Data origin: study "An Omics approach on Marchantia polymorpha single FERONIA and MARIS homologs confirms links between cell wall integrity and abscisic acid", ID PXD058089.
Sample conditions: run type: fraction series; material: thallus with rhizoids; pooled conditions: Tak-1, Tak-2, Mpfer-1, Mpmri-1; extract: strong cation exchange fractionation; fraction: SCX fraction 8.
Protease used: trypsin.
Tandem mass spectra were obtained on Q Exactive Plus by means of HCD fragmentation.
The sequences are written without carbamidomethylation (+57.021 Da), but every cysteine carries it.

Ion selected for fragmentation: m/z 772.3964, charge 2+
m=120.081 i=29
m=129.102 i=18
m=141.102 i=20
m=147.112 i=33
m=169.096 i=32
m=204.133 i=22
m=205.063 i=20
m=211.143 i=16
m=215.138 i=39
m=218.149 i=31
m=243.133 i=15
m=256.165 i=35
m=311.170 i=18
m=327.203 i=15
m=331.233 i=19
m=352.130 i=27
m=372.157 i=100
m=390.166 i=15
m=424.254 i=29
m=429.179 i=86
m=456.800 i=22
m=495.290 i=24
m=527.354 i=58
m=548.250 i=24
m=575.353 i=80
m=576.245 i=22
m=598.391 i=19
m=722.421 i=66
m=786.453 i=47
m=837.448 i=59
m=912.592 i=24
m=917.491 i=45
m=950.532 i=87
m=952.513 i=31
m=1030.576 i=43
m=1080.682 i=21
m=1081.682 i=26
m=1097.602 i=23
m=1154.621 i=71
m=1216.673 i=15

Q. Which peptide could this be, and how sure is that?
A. ELM(+15.99)GFLDFPFLAK
Estimated probability: 99%

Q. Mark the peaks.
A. {"y1": 147.112, "y2": 218.149, "y3": 331.233, "y5": 575.353, "y6": 722.421, "y7": 837.448, "y8": 950.532, "y9": 1097.602, "y10": 1154.621, "b2": 243.133, "b3": 390.166, "y1-H2O": 129.102, "b3-H2O": 372.157, "b4-H2O": 429.179, "b5-H2O": 576.245, "a2": 215.138, "internal M(+15.99)G": 205.063, "internal M(+15.99)GF": 352.130, "imm(F)": 120.081}

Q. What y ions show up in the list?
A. y1, y2, y3, y5, y6, y7, y8, y9 and y10.

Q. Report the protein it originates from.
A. Flavin-containing monooxygenase (Mp_1g26010, A0AAF6AUD6), residues 167 to 179 (not unique: other genes encoding it, 1).

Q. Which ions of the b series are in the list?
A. b2 and b3.